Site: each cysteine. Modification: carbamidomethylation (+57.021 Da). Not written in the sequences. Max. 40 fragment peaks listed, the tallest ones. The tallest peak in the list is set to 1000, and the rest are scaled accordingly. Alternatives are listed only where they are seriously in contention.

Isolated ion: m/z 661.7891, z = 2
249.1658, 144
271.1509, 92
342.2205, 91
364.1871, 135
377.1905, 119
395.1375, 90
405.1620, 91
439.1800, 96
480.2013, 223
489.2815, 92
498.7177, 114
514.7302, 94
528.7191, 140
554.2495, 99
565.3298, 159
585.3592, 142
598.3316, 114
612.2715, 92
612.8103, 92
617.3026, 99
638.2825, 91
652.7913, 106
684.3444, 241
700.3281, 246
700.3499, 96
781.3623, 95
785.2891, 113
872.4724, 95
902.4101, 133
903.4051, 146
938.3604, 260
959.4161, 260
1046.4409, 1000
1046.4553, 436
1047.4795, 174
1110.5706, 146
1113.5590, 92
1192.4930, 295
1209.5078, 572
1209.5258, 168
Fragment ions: 249.1658 = a2; 364.1871 = b3; 439.1800 = internal DWH; 480.2013 = y8^2; 652.7913 = parent-H2O^2; 700.3281 = y5; 959.4161 = y8; 1046.4409 = y9; 1192.4930 = y10-NH3; 1209.5078 = y10
Suggested sequence: IYSGSDWHDSR, 0.90
Mods: none
Formula: C57H79N17O20
Calculated monoisotopic mass: 1321.5687 Da
Matched intensity: 43%
Cleavages seen: 4 of 10

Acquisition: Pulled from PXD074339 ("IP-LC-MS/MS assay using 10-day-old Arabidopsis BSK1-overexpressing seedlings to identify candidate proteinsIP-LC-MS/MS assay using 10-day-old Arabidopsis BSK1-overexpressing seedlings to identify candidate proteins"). Biological source: Arabidopsis thaliana. Experimental condition: material: seedlings; time: 10 days; extract: anti-GFP immunoprecipitation. Cleavage enzyme: trypsin. The mass spectrometer used was timsTOF Pro, with CID as the fragmentation method.